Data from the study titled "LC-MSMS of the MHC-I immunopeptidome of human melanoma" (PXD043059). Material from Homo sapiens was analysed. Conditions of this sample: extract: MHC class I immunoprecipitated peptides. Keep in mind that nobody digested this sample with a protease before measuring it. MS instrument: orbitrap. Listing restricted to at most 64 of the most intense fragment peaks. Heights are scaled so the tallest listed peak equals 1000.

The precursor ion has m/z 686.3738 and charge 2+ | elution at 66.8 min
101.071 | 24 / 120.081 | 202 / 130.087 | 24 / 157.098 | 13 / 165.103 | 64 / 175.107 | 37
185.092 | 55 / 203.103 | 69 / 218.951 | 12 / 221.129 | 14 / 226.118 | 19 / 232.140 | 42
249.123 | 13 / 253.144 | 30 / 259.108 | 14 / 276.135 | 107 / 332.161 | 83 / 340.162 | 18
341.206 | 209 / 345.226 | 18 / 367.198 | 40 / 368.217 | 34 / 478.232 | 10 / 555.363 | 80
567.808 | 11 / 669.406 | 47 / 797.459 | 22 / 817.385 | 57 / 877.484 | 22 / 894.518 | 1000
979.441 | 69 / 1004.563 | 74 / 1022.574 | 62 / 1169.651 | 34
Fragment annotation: 232.140 y2 +GR, 345.226 y3 +L, 555.363 y5 +PL, 669.406 y6 +N, 797.459 y7 +Q, 894.518 y8 +P, 1022.574 y9 +Q, 1169.651 y10 +F, 203.103 b2 +TT, 478.232 b4 +FQ, 817.385 b7 +PQN, 877.484 y8-NH3, 185.092 b2-H2O, 332.161 b3-H2O, 175.107 a2, 221.129 TF-CO internal, 226.118 QP internal, 249.123 TF internal, 276.135 FQ internal, 340.162 PQN internal, 101.071 imm. Q, 120.081 imm. F
ID: TTFQPQNPLLGR (very strong)
Chemical formula: C61H98N18O18
Calculated monoisotopic mass: 1370.7306 Da
Share of listed intensity explained: 77%
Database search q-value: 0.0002
Organism: Homo sapiens